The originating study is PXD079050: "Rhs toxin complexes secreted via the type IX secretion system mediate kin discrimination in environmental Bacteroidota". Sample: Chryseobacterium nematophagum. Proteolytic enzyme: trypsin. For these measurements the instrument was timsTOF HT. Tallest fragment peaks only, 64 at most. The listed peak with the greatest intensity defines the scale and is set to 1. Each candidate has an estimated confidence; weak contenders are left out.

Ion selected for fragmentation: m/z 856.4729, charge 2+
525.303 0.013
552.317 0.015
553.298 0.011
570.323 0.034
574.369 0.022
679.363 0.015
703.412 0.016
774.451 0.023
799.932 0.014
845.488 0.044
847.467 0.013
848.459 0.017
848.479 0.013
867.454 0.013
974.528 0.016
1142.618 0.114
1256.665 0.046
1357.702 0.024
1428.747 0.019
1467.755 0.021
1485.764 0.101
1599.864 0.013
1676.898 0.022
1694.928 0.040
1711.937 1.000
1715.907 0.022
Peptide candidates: {"LIGATNPAEAAEGTIRK": "99%"}
Modified residues: none
Mass error: +2.8 ppm
Matched intensity: 92%
Backbone bonds with an ion: 11 of 16
Protein: Nucleoside diphosphate kinase (ndk, A0A3M7TFE8)
Location: 88-104
Species: Chryseobacterium nematophagum
Neutral mass: 1710.931 Da
Order not shown by the fragments: P7-A8, G13-K17
Fragment matches: b6-H2O 552.317; b6-NH3 553.298; b6 570.323; y5 574.369; y13^2 679.363; y6 703.412; y7 774.451; y16^2 799.932; y8 845.488; parent-H2O^2 847.467; b9 867.454; y9 974.528; y11 1142.618; y12 1256.665; y13 1357.702; y14 1428.747; y15-H2O 1467.755; y15 1485.764; parent 1711.937